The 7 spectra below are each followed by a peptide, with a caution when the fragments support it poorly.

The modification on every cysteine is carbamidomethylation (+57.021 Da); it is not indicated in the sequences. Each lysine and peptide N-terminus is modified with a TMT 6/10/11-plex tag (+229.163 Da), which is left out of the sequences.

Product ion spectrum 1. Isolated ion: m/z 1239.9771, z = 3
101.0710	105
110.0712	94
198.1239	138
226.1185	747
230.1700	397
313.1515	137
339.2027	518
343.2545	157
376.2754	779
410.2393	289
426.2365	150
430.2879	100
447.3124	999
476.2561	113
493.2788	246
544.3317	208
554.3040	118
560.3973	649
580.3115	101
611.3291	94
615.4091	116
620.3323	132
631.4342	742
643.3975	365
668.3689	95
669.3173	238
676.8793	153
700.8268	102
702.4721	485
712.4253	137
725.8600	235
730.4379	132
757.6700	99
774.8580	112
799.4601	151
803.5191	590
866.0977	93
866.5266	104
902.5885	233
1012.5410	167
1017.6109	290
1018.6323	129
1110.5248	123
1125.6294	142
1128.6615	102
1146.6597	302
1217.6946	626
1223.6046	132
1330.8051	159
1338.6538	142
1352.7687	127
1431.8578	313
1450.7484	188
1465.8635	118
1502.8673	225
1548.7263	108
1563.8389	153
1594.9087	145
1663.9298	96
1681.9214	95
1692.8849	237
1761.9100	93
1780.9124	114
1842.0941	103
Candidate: LSNVSS[Phospho]SGS[Phospho]INLLESPQLATLAEDVTAALAK (unlikely, 35%) / LSNVSSS[Phospho]GS[Phospho]INLLESPQLATLAEDVTAALAK (unlikely, 30%) / LSNVSS[Phospho]S[Phospho]GSINLLESPQLATLAEDVTAALAK (unlikely, 25%)
Protein: Microtubule-associated protein 2 (Map2, P15146)
Location: 1828-1858
Fragment ions for the leading candidate:
376.2754	y1 +K
447.3124	y2 +A
560.3973	y3 +L
631.4342	y4 +A
702.4721	y5 +A
803.5191	y6 +T
902.5885	y7 +V
1017.6109	y8 +D
1146.6597	y9 +E
1217.6946	y10 +A
1502.8673	y13 +ATL
343.2545	b1 +L
430.2879	b2 +S
544.3317	b3 +N
643.3975	b4 +V
712.4253	b5-H2O
198.1239	internal PQ-CO
226.1185	internal PQ
313.1515	internal SPQ
339.2027	internal PQL
410.2393	internal PQLA
426.2365	internal SPQL
101.0710	imm Q
230.1700	tag ion

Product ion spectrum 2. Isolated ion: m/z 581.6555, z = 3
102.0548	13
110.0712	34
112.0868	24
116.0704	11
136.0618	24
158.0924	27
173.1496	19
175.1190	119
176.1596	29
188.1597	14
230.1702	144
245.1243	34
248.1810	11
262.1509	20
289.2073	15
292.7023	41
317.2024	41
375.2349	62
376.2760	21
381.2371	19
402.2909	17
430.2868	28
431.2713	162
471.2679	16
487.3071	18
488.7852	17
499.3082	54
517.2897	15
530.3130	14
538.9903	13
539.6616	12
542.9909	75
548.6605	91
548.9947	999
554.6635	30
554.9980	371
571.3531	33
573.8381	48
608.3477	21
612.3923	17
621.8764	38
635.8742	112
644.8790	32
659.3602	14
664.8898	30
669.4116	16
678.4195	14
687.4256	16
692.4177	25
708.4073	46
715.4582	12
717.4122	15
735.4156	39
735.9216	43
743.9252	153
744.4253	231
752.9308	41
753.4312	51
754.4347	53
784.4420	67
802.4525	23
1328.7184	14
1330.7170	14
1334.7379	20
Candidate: SLS[Phospho]LGDKEISR (confident, 99%)
Mass error: +3.8 ppm
Protein: Synergin gamma (Synrg, Q9JKC9)
Location: 1088-1098
Fragment ions:
175.1190	y1 +R
262.1509	y2 +S
375.2349	y3 +I
431.2713	y5^2 +KE
488.7852	y6^2 +D
573.8381	y8^2 +LG
317.2024	b1 +S
430.2868	b2 +L
158.0924	y1-NH3
245.1243	y2-NH3
608.3477	y9-H3PO4^2
664.8898	y10-H3PO4^2
499.3082	b3-H3PO4
612.3923	b4-H3PO4
669.4116	b5-H3PO4
784.4420	b6-H3PO4
571.3531	b7-H3PO4^2
635.8742	b8-H3PO4^2
692.4177	b9-H3PO4^2
289.2073	a1
402.2909	a2
548.9947	p-H3PO4^3
487.3071	internal KE
530.3130	internal GDK
659.3602	internal GDKE
687.4256	internal KEIS
102.0548	imm E
112.0868	imm R-NH3
230.1702	tag ion

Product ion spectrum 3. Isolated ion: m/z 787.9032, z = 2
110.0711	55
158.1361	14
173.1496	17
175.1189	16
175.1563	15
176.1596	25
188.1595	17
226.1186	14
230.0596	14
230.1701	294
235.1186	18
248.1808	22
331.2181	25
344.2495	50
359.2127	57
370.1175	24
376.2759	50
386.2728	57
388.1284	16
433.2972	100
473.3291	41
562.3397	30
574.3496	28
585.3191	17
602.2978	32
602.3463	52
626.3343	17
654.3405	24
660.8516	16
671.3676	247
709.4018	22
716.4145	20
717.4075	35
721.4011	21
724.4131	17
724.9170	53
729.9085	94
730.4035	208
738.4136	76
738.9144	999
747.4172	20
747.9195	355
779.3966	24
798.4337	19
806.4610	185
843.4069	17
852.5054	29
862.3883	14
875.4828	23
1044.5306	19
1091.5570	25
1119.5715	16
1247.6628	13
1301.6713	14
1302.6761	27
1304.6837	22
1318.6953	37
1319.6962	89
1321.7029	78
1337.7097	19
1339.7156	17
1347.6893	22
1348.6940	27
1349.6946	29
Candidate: RSES[Phospho]PFEGK (confident, 99%)
Mass error: +0.7 ppm
Protein: Microtubule-associated protein 1B (Map1b, P15205)
Location: 1417-1425
Fragment ions:
376.2759	y1 +K
433.2972	y2 +G
562.3397	y3 +E
709.4018	y4 +F
806.4610	y5 +P
386.2728	b1 +R
602.3463	b3 +SE
875.4828	y6-H3PO4
1091.5570	y8-H3PO4
585.3191	b3-NH3
671.3676	b4-H3PO4
1044.5306	b7-H3PO4
574.3496	a3
738.9144	p-H3PO4^2
779.3966	p-NH3^2
230.1701	tag ion

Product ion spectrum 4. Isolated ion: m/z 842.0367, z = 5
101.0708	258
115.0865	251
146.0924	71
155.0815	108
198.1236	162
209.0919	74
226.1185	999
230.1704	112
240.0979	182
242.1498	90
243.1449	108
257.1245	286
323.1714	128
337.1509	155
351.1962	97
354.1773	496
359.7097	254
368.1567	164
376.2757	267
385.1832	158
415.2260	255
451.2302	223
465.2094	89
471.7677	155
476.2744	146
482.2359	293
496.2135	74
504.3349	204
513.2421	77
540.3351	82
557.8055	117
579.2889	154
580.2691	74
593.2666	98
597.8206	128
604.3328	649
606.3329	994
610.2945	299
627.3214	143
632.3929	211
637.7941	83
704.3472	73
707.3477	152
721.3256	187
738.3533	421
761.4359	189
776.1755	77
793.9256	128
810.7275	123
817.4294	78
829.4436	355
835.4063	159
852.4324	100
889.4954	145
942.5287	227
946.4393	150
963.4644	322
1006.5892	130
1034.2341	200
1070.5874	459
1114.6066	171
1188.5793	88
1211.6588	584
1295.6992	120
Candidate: VM[Oxidation]QPQLQPQPQQQQQPQPQQQQQPPQQEQQK (probable, 90%)
Mass error: +0.7 ppm
Protein: Exonuclease 3'-5' domain-containing protein 2 (Exd2, B2GUW4)
Location: 38-68
Fragment ions:
376.2757	y1 +K
504.3349	y2 +Q
632.3929	y3 +Q
761.4359	y4 +E
889.4954	y5 +Q
1114.6066	y7 +PQ
557.8055	y7^2
1211.6588	y8 +P
606.3329	y8^2
476.2744	b2 +VM[Oxidation]
604.3328	b3 +Q
829.4436	b5 +PQ
942.5287	b6 +L
1070.5874	b7 +Q
1295.6992	b9 +PQ
597.8206	y8-NH3^2
540.3351	b3-CH4SO
1006.5892	b7-CH4SO
323.1714	internal PQP
354.1773	internal QPQ
385.1832	internal QQQ
451.2302	internal QPQP
482.2359	internal QPQQ
513.2421	internal QQQQ
579.2889	internal PQPQQ
580.2691	internal PPQQE
610.2945	internal PQQQQ
707.3477	internal PQPQQQ
738.3533	internal PQQQQQ
101.0708	imm Q
230.1704	tag ion

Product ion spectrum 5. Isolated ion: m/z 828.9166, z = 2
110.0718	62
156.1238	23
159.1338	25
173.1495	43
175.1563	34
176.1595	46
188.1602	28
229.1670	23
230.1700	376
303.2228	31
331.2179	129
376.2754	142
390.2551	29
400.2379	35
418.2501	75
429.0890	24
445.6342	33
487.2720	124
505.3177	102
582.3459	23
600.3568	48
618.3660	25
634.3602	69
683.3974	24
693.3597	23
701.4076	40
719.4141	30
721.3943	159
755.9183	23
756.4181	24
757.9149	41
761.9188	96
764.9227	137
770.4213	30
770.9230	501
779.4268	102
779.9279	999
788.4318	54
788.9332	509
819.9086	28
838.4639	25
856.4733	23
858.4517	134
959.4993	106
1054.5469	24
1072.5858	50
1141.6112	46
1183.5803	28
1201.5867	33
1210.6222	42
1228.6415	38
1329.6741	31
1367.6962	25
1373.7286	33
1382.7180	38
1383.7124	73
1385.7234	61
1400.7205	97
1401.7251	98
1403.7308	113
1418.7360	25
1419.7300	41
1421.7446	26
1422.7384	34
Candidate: TSS[Phospho]LTHSEEK (confident, 98%)
Mass error: +0.8 ppm
Fragment ions:
376.2754	y1 +K
505.3177	y2 +E
634.3602	y3 +E
721.3943	y4 +S
858.4517	y5 +H
959.4993	y6 +T
1072.5858	y7 +L
331.2179	b1 +T
418.2501	b2 +S
1141.6112	y8-H3PO4
1228.6415	y9-H3PO4
400.2379	b2-H2O
487.2720	b3-H3PO4
600.3568	b4-H3PO4
701.4076	b5-H3PO4
838.4639	b6-H3PO4
1183.5803	b9-H3PO4
303.2228	a1
390.2551	a2
779.9279	p-H3PO4^2
819.9086	p-H2O^2
110.0718	imm H
230.1700	tag ion

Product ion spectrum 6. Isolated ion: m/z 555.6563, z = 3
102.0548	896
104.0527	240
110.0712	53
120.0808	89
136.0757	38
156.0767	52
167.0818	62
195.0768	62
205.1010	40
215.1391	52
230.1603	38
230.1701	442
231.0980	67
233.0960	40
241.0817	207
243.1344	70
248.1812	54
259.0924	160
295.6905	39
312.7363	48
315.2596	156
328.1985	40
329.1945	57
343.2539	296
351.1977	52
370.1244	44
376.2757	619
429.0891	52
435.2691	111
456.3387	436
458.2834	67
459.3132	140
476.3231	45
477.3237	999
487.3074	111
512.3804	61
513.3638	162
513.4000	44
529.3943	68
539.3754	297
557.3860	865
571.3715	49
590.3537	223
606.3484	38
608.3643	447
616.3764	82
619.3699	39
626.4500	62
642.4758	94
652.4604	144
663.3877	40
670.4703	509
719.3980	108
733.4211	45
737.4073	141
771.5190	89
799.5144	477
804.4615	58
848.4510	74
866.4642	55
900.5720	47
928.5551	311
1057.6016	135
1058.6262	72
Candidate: LITLEEEMTK (confident, 99%)
Mass error: -0.1 ppm
Protein: Protein disulfide-isomerase (P4hb, P04785)
Location: 319-328
Fragment ions:
376.2757	y1 +K
477.3237	y2 +T
608.3643	y3 +M
737.4073	y4 +E
343.2539	b1 +L
456.3387	b2 +I
557.3860	b3 +T
670.4703	b4 +L
799.5144	b5 +E
928.5551	b6 +E
1057.6016	b7 +E
459.3132	y2-H2O
230.1603	y2-H2O^2
590.3537	y3-H2O
719.3980	y4-H2O
539.3754	b3-H2O
652.4604	b4-H2O
315.2596	a1
529.3943	a3
642.4758	a4
771.5190	a5
205.1010	internal MT-CO
215.1391	internal IT
231.0980	internal EE-CO
233.0960	internal MT
241.0817	internal EE-H2O
243.1344	internal LE
259.0924	internal EE
102.0548	imm E
104.0527	imm M
230.1701	tag ion

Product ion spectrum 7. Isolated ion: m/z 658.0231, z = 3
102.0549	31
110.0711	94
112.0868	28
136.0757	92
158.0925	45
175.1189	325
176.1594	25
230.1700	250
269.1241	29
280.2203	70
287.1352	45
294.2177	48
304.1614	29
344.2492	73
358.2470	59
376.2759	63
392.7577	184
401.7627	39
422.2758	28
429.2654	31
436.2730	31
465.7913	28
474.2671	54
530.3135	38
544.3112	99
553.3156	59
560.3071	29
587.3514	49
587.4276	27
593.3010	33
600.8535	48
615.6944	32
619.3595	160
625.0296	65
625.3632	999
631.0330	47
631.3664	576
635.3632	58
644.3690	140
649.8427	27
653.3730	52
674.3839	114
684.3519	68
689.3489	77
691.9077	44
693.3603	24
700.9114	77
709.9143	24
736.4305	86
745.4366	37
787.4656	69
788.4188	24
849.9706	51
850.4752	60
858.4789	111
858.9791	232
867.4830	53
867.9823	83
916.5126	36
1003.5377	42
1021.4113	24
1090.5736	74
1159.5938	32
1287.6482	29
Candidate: KQS[Phospho]SSEISLAVER (probable, 95%)
Mass error: +1.6 ppm
Fragment ions:
175.1189	y1 +R
304.1614	y2 +E
474.2671	y4 +AV
587.3514	y5 +L
674.3839	y6 +S
787.4656	y7 +I
916.5126	y8 +E
1003.5377	y9 +S
1090.5736	y10 +S
587.4276	b1 +K
294.2177	b1^2
358.2470	b2^2 +Q
593.3010	b6^2
649.8427	b7^2 +I
693.3603	b8^2 +S
158.0925	y1-NH3
287.1352	y2-NH3
1159.5938	y11-H3PO4
1287.6482	y12-H3PO4
392.7577	b3-H3PO4^2
436.2730	b4-H3PO4^2
544.3112	b6-H3PO4^2
600.8535	b7-H3PO4^2
644.3690	b8-H3PO4^2
684.3519	b8-H2O^2
700.9114	b9-H3PO4^2
736.4305	b10-H3PO4^2
625.3632	p-H3PO4^3
102.0549	imm E
112.0868	imm R-NH3
230.1700	tag ion

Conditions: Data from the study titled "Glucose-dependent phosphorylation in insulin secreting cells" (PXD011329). organism=Rattus norvegicus. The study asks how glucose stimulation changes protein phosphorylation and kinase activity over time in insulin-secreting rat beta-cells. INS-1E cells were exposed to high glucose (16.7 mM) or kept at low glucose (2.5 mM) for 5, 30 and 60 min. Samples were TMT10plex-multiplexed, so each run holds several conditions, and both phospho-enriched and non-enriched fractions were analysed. Protease used: trypsin. MS/MS acquired on LTQ Orbitrap Elite.